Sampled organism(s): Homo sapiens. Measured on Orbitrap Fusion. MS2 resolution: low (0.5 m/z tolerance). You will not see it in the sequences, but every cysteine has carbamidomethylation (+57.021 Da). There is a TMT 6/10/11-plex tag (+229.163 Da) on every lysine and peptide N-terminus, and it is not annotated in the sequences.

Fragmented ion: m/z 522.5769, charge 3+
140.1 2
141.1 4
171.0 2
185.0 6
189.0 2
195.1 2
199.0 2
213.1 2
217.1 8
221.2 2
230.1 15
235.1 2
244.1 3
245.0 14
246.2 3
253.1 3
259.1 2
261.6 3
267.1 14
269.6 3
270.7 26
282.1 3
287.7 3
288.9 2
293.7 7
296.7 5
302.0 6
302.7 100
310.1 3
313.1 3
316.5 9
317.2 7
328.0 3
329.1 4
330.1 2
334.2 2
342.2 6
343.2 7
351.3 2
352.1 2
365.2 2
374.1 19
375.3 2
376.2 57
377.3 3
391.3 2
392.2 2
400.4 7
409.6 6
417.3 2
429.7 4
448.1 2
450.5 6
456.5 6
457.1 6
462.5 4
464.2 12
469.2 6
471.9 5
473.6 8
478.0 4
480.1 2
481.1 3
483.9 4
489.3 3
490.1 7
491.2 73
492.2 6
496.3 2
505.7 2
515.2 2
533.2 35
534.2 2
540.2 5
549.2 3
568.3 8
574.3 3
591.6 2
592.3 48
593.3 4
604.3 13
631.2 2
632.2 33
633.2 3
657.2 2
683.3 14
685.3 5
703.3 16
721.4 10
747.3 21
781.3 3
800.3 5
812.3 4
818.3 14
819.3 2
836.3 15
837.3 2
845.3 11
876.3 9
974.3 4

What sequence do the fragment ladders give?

For precursor m/z 522.5769 and charge 3+: neutral mass 1564.709 Da.

y series, C-terminal end first, starting from the mass of water plus a proton (19.018):
y1 376.2: +357.2 = K(+229.16)
y2 491.2: +115.0 = D
y3 592.3: +101.1 = T
y4 721.4: +129.1 = E
y5 836.3: +114.9 = D
Beyond the last y ion, up to the whole peptide (MH+): 729.4 = an unread stretch

b series read N-terminus first; origin at a proton (1.007):
b1 317.2: +316.2 = S with the terminal +229.16
b2 464.2: +147.0 = maybe F, or M(+15.99)
b 631.2: +167.0 = an unread stretch
b 845.3: +214.1 = a gap consistent with D + V, or L/I + T
b 974.3: +129.0 = E
From the last b ion up to MH+ less water: 573.4 = an unread stretch

Between the cleavages of b 631.2 and y 836.3, by the precursor mass: 99.2 = V

Sequence with mass gaps: S[147.0 Da][167.0 Da]VDETDK.

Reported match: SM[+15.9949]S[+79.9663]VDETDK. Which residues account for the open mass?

The gap of 147.0 is M[+15.9949], calculated 147.035.
The gap of 167.0 is S[+79.9663], calculated 166.998.
Total: 1564.710 Da calculated, 1564.709 Da from the precursor.

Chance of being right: 0.98
Explained peaks:
267.1	b3-H3PO4(2+)
316.5	b4-H3PO4(2+) or b3(2+)
317.2	b1
374.1	b5-H3PO4(2+)
376.2	y1
377.3	y1 isotope
464.2	b2
491.2	y2
492.2	y2 isotope
533.2	b3-H3PO4
534.2	b3-H3PO4 isotope
574.3	y3-H2O
592.3	y3
593.3	y3 isotope
631.2	b3
632.2	b4-H3PO4
633.2	b4-H3PO4 isotope
703.3	y4-H2O
721.4	y4
747.3	b5-H3PO4
818.3	y5-H2O
819.3	y5-H2O isotope
836.3	y5
837.3	y5 isotope
845.3	b5
876.3	b6-H3PO4
974.3	b6